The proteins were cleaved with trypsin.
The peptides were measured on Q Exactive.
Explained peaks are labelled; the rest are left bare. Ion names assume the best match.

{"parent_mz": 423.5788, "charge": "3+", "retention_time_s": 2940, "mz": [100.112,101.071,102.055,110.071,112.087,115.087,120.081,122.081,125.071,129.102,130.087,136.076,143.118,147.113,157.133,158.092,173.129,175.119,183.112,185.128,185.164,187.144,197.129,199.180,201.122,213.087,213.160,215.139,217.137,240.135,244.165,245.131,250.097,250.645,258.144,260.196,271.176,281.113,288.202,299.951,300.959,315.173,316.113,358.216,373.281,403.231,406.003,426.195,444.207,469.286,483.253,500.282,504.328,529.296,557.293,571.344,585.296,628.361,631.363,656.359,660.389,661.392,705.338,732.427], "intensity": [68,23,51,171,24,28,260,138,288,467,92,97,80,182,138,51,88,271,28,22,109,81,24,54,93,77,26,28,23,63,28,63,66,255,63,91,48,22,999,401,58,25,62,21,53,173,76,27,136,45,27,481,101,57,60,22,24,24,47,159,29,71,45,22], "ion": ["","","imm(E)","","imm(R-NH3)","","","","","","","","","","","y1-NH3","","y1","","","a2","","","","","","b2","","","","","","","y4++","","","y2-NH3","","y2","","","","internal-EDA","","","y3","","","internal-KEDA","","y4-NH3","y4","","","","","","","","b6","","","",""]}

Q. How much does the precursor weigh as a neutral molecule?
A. By the relation M = (m/z − 1.00728) × 3, M is 1267.715 Da.

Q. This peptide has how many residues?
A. It contains 11 residues.

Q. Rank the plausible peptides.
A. {"VLKEDALPDLR": 0.99}

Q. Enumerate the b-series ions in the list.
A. b2 and b6.

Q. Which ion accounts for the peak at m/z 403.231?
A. The peak at m/z 403.231 is y3: the last 3 residues (DLR), charge 1+.

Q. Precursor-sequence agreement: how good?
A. m/z calculated: 423.5785. Resulting error: +0.8 ppm.

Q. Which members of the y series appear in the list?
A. y1, y2, y3 and y4.